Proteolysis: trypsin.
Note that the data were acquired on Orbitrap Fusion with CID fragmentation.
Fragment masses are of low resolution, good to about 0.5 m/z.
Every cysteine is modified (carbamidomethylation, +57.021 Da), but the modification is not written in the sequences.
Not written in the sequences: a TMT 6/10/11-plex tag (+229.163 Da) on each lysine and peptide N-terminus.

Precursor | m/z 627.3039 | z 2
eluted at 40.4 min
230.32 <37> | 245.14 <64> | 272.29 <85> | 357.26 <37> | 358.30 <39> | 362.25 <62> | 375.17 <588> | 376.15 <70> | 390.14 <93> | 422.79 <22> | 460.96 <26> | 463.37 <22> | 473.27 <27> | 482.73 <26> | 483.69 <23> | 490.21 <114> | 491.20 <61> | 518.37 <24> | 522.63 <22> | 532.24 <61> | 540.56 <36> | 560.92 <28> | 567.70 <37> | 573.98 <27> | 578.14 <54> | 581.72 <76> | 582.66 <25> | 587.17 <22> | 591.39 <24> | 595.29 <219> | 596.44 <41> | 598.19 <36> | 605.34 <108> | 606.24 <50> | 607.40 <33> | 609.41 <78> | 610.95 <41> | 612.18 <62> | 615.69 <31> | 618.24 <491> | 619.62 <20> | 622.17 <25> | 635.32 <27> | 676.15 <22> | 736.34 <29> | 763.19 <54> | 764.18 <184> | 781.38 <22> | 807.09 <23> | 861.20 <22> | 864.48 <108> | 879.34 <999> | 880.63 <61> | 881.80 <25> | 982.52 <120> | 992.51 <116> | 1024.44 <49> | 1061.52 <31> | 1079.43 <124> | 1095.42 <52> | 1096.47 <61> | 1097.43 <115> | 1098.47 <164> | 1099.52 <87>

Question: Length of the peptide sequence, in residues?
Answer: A total of 9 residues.

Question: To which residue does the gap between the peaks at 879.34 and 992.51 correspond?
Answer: The peaks are 113.17 apart, matching leucine or isoleucine (L/I) with residue mass 113.08.

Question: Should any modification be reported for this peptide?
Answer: No modifications to list.

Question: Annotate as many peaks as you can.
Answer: 375.17: y_3 +LSR; 490.21: y_4 +D; 864.48: y_8; 390.14: b_1 +C; 578.14: b_3 +TS; 635.32: b_4 +G; 764.18: b_5 +E; 879.34: b_6 +D; 992.51: b_7 +L; 1079.43: b_8 +S; 245.14: y_2-NH3; 357.26: y_3-H2O; 1061.52: b_8-H2O; 362.25: a_1; 736.34: a_5; 618.24: parent-H2O++; 376.15: y_3 M+1

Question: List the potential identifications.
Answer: CTSGEDLSR (confident)

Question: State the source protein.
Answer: Zinc finger protein ZPR1 (PAPYR_5223, A0ABQ8UQF1), residues 386 to 394.

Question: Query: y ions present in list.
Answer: y3, y4 and y8.

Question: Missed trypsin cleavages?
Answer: No.

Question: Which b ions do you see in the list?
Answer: b1, b3, b4, b5, b6, b7 and b8.